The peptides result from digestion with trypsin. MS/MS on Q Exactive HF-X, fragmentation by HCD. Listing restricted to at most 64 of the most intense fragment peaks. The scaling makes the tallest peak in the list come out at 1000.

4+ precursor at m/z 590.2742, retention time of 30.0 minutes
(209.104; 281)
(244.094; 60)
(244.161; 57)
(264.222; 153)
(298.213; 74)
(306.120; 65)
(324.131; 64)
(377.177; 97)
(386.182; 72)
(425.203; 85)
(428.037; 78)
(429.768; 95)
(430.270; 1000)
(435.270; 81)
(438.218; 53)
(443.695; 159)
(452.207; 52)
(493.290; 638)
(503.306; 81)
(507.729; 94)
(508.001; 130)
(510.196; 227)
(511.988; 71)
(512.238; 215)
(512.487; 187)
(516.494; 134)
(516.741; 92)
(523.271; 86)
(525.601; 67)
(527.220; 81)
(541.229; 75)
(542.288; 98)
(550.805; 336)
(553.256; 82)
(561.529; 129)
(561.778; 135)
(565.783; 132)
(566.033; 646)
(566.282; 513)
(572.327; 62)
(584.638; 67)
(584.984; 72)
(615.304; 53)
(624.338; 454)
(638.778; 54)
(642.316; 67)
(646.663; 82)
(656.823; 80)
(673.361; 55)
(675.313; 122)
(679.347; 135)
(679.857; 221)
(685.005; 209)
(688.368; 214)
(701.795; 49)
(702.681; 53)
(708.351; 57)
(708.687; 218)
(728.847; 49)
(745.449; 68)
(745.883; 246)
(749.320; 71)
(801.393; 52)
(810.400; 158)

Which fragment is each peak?
y4 = 503.306 | y7 2+ +PPR[Label:13C(6)] = 430.270 | b2 +HA = 209.104 | b3 +D = 324.131 | b5 +GE = 510.196 | b6 +K[Label:2H(4)] = 642.316 | b7 2+ +E = 386.182 | b8 2+ +D = 443.695 | b9 2+ +Q = 507.729 | y6-NH3 = 745.449 | y9-H3PO4 2+ = 493.290 | b3-H2O = 306.120 | b7-H2O 2+ = 377.177 | precursor-H3PO4 4+ = 565.783 | int. ADG = 244.094

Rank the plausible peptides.
1. HADGEK[Label:2H(4)]EDQFNGS[Phospho]PPR[Label:13C(6)]PQPR[Label:13C(6)] (0.90)

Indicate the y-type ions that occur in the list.
y4 and y7.

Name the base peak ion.
The signal at m/z 430.270 is annotated y7 2+: the last 7 residues (PPRPQPR), charge 2+.

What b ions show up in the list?
b2, b3, b5, b6, b7, b8 and b9.